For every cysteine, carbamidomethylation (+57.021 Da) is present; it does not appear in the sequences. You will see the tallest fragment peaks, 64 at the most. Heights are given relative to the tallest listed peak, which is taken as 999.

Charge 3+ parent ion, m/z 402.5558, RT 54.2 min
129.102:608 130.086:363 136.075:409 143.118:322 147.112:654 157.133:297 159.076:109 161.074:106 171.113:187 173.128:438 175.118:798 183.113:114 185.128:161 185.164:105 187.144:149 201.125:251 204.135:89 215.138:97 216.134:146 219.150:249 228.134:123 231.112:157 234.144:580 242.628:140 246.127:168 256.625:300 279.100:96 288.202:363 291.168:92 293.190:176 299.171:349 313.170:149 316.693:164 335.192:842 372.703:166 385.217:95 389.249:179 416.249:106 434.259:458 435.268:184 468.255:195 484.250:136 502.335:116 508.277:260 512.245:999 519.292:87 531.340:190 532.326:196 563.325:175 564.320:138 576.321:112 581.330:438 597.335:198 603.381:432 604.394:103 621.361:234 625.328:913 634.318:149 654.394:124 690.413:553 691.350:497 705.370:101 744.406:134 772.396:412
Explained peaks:
147.112 y1
234.144 y2
335.192 y3
434.259 y4
581.330 y5
291.168 y5++
512.245 b4
256.625 b4++
625.328 b5
313.170 b5++
772.396 b6
129.102 y1-H2O
130.086 y1-NH3
216.134 y2-H2O
416.249 y4-H2O
484.250 a4
597.335 a5
744.406 a6
Leading candidate: PREELFVTSK
Confidence: 99%
Elemental formula: C54H88N14O17
Explained intensity: 43%
Cleavages seen: 6 of 9
Source protein: Aldo-keto reductase family 1 member A1 (AKR1A1, O70473)
Protein positions: 70-79
Observed mass: 1204.646 Da
Specificity: one end was not made by the enzyme
Order not shown by the fragments: P1-E4

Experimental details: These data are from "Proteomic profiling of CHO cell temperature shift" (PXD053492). organism=Cricetulus griseus. The sample was digested using trypsin. The mass spectrometer used was Orbitrap Eclipse, with HCD as the fragmentation method.